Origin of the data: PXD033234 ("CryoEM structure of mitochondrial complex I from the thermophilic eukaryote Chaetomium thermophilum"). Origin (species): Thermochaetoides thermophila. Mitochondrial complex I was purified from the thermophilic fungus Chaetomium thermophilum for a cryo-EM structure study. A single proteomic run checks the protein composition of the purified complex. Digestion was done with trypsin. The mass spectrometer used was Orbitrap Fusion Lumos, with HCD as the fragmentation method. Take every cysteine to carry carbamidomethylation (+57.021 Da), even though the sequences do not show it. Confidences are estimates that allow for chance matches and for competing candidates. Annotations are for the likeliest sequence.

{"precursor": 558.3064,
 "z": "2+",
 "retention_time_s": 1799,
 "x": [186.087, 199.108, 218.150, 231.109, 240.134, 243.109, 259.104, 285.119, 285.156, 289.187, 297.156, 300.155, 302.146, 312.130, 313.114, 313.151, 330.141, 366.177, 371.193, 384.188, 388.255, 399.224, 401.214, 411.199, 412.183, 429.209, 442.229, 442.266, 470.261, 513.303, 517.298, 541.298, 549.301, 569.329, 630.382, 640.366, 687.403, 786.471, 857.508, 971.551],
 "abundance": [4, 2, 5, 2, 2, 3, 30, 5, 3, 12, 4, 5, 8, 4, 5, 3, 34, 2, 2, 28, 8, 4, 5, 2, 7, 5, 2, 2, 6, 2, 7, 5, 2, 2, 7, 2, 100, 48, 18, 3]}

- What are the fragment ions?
  - y2, 218.15
- y3, 289.19
- y4, 388.26
- y5, 517.30
- y6, 630.38
- y7, 687.40
- y8, 786.47
- y9, 857.51
- y10, 971.55
- b3, 259.10
- b4, 330.14
- b5, 429.21
- b4-18, 312.13
- b4-17, 313.11
- b5-18, 411.20
- b5-17, 412.18
- a3, 231.11
- a4, 302.15
- a5, 401.21
- precursor-18(2+), 549.30
- internal-NA, 186.09
- internal-GNA, 243.11
- internal-NAV, 285.16
- internal-GLE, 300.16
- internal-EVAA, 371.19
- internal-VGLE, 399.22

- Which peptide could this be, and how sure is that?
  SGNAVGLEVAAK
Est. probability: 0.99
Other possibilities: none found